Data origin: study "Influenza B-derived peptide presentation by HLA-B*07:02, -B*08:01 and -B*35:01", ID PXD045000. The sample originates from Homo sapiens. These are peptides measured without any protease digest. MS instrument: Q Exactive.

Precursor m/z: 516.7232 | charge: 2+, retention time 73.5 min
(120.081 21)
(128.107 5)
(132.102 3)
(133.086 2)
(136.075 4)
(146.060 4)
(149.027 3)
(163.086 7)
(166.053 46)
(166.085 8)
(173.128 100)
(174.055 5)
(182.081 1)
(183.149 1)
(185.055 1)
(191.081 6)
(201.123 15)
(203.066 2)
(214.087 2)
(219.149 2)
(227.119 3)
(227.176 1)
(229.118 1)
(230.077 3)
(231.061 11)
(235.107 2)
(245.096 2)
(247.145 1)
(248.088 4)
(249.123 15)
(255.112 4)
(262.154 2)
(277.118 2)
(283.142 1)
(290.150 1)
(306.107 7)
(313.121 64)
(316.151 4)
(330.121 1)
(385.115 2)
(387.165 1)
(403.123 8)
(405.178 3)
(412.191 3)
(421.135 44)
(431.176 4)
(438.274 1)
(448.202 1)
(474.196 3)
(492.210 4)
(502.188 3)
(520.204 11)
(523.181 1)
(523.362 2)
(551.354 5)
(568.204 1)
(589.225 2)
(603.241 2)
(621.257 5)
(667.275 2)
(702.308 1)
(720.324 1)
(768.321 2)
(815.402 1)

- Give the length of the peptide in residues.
  8 residues.

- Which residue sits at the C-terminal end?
  Methionine, symbol M.

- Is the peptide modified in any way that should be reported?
  Yes (oxidation on M8).

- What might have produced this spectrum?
  EFQSEVFM[+15.9949]
Confidence: almost certain, 99%

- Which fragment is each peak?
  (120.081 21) [immonium F]
(128.107 5) [unassigned]
(132.102 3) [unassigned]
(133.086 2) [unassigned]
(136.075 4) [unassigned]
(146.060 4) [unassigned]
(149.027 3) [unassigned]
(163.086 7) [unassigned]
(166.053 46) [y1]
(166.085 8) [unassigned]
(173.128 100) [unassigned]
(174.055 5) [unassigned]
(182.081 1) [unassigned]
(183.149 1) [unassigned]
(185.055 1) [unassigned]
(191.081 6) [unassigned]
(201.123 15) [unassigned]
(203.066 2) [unassigned]
(214.087 2) [unassigned]
(219.149 2) [unassigned]
(227.119 3) [unassigned]
(227.176 1) [unassigned]
(229.118 1) [unassigned]
(230.077 3) [unassigned]
(231.061 11) [unassigned]
(235.107 2) [unassigned]
(245.096 2) [unassigned]
(247.145 1) [unassigned]
(248.088 4) [unassigned]
(249.123 15) [a2]
(255.112 4) [unassigned]
(262.154 2) [unassigned]
(277.118 2) [b2]
(283.142 1) [unassigned]
(290.150 1) [unassigned]
(306.107 7) [unassigned]
(313.121 64) [y2]
(316.151 4) [SEV internal]
(330.121 1) [unassigned]
(385.115 2) [unassigned]
(387.165 1) [b3-H2O]
(403.123 8) [unassigned]
(405.178 3) [b3]
(412.191 3) [y3]
(421.135 44) [unassigned]
(431.176 4) [unassigned]
(438.274 1) [unassigned]
(448.202 1) [unassigned]
(474.196 3) [b4-H2O]
(492.210 4) [b4]
(502.188 3) [unassigned]
(520.204 11) [unassigned]
(523.181 1) [unassigned]
(523.362 2) [unassigned]
(551.354 5) [unassigned]
(568.204 1) [unassigned]
(589.225 2) [unassigned]
(603.241 2) [b5-H2O]
(621.257 5) [b5]
(667.275 2) [unassigned]
(702.308 1) [b6-H2O]
(720.324 1) [b6]
(768.321 2) [unassigned]
(815.402 1) [unassigned]

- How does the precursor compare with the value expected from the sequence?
  The expected m/z is 516.7208, making the error +4.7 ppm.

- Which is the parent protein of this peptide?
  Kelch-like protein 6 (KLHL6, Q8WZ60), residues 315 to 322.

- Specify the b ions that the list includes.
  b2, b3, b4, b5 and b6.

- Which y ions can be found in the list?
  y1, y2 and y3.